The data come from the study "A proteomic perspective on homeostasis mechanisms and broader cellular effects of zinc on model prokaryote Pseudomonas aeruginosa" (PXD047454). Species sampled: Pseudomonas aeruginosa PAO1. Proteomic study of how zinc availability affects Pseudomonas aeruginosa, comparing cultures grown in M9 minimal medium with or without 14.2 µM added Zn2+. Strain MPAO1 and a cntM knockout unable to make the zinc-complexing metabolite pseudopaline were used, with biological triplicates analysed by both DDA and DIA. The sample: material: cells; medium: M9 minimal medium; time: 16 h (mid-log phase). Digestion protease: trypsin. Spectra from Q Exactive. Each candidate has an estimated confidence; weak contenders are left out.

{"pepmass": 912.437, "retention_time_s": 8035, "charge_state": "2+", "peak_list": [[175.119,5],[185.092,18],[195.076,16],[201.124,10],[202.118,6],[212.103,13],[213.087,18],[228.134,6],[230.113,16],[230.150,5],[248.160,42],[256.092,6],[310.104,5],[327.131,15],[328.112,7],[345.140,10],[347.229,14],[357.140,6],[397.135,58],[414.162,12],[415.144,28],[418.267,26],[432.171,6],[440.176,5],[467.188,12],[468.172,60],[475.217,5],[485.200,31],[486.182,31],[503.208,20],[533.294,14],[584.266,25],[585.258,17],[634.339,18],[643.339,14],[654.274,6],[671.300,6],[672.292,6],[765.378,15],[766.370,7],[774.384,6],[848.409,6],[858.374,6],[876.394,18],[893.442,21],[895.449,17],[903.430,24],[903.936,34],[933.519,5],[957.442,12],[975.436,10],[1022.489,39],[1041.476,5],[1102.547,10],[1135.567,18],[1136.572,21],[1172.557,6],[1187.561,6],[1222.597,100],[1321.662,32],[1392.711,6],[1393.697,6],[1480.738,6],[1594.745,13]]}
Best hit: QTDSAVSLEQMTDAVTK
How sure: 99%
Mods: none; Explained intensity: 69%; Backbone bonds with an ion: 15 of 16; Protein: Tol-Pal system protein TolR (tolR, P50599); Position in protein: 85-101; Stretches of unproven order: T16-K17
Peak identities:
248.160 y2
347.229 y3
418.267 y4
533.294 y5
634.339 y6
765.378 y7
893.442 y8
1022.489 y9
1135.567 y10
1222.597 y11
1321.662 y12
1392.711 y13
1594.745 y15
848.409 y16^2
230.113 b2
345.140 b3
432.171 b4
503.208 b5
230.150 y2-18
212.103 b2-18
213.087 b2-17
327.131 b3-18
328.112 b3-17
414.162 b4-18
415.144 b4-17
485.200 b5-18
486.182 b5-17
584.266 b6-18
585.258 b6-17
671.300 b7-18
672.292 b7-17
1041.476 b10-18
202.118 a2
475.217 a5
903.430 precursor-18^2
903.936 precursor-17^2
201.124 SL internal
1136.572 y10+i